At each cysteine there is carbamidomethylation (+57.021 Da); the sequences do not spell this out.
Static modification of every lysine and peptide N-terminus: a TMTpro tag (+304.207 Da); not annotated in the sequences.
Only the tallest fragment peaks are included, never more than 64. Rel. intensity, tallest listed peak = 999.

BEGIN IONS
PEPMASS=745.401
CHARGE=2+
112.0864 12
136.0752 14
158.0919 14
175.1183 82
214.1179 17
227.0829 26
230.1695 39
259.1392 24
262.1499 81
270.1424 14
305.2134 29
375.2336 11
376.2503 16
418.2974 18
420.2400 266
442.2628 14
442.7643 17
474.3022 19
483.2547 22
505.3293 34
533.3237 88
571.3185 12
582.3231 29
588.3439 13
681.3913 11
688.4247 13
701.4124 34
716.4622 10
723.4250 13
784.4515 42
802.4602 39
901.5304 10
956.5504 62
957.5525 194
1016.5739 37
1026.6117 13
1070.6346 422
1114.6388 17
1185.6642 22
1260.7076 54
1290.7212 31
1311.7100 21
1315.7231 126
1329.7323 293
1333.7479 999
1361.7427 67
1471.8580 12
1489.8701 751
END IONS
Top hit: LVAQAYYDSR, 90%
Formula: C61[13C]7H105N15[15N]2O20; Monoisotopic mass: 1488.7897 Da; Share of listed intensity explained: 6%; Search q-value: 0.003; Neutral mass: 1488.787 Da
Identified fragments:
ion	m/z
y1	175.1183
y2	262.1499
b1	418.2974
b4	716.4622
y1-NH3	158.0919
imm. R-NH3	112.0864
imm. Y	136.0752
intact tag	305.2134

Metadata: Digestion protease: trypsin. The instrument used was Orbitrap Exploris 480. The software merged each recognised isotope cluster into one peak at charge 1.